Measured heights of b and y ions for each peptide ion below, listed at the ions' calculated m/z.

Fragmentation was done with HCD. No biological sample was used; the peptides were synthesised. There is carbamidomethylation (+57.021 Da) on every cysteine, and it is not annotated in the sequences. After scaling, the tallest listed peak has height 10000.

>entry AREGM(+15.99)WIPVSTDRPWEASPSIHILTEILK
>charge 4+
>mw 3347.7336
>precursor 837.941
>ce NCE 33
#Mass;INTENSITY;label
147.113;10000;y1
187.144;1401;y3++
260.197;6421;y2
373.281;1667;y3
374.166;2252;b6++
430.708;1289;b7++
483.803;8940;y8++
561.245;1663;b5
603.371;2128;y5
632.387;1791;y11++
643.309;1148;b16+++
716.455;6738;y6
747.324;4692;b6
758.372;1589;b13++
829.539;5874;y7
840.741;5713;b22+++
860.408;2510;b7
878.436;3796;b23+++
916.130;1733;b24+++
964.460;1591;b16++
966.598;2905;y8
992.827;2607;b26+++
1030.522;2542;b27+++
1043.494;4199;b18++
1135.537;3582;b20++
1192.079;7012;b21++
1245.174;4185;y22++

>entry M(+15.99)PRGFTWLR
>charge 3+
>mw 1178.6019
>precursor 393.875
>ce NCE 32
#Mass;INTENSITY;label
144.605;69;y2++
175.119;7593;y1
201.102;61;b3++
229.613;77;b4++
237.645;234;y3++
288.169;362;y4++
288.203;9692;y2
303.147;134;b5++
458.218;497;b4
474.282;10000;y3
516.791;6030;y8++
575.330;3459;y4
605.286;1892;b5
706.334;649;b6
722.398;317;y5
779.420;969;y6

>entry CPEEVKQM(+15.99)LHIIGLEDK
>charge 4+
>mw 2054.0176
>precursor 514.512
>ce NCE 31
#Mass;INTENSITY;label
147.113;3525;y1
258.091;806;b2
262.140;5640;y2
387.133;1245;b3
391.182;1075;y3
423.530;699;b10+++
461.225;665;b11+++
462.761;789;y8++
504.266;755;y4
513.957;1820;y13+++
516.176;2296;b4
556.971;292;y14+++
561.288;10000;y5
592.821;360;y10++
599.985;1262;y15+++
615.244;628;b5
632.336;5479;y16+++
634.792;6260;b10++
656.850;917;y11++
674.372;7158;y6
691.334;1164;b11++
720.898;1637;y12++
770.432;359;y13++
776.387;1334;b13++
787.456;1969;y7
832.929;313;b14++
834.953;385;y14++
899.474;754;y15++
924.515;304;y8